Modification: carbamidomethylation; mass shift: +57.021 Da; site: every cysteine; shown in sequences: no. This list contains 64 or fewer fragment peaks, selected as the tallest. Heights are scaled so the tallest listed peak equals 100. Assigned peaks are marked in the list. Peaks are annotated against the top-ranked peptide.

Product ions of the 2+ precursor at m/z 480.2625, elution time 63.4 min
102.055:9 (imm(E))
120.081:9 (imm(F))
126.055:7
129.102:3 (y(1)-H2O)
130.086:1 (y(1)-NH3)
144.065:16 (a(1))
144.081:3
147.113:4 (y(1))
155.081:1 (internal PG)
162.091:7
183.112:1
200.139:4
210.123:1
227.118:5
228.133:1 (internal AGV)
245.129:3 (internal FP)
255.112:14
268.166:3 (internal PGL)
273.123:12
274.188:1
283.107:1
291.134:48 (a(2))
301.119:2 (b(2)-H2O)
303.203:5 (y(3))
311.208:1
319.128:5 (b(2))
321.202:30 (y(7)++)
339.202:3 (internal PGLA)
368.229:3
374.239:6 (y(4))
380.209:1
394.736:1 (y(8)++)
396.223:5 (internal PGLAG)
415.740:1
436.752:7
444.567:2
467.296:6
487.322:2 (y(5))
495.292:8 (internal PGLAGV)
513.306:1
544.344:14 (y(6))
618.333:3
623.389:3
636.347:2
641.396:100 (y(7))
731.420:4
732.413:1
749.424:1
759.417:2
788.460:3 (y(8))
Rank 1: (ac)-EFPGLAGVK, very high, 99%
Mods: acetylation on the N-terminus
Elemental formula: C45H70N10O13
Monoisotopic mass: 958.5124 Da
Error: -2.0 ppm
Intensity explained: 75%
Cleavages seen: 7 of 8
Source protein: Thioredoxin domain-containing protein 5 (TXNDC5, Q8NBS9)
Protein positions: 367-375
Species: Homo sapiens
Stretches of unproven order: G7-V8

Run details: The material is from Homo sapiens. The digestion used trypsin. Fragmentation mode: HCD.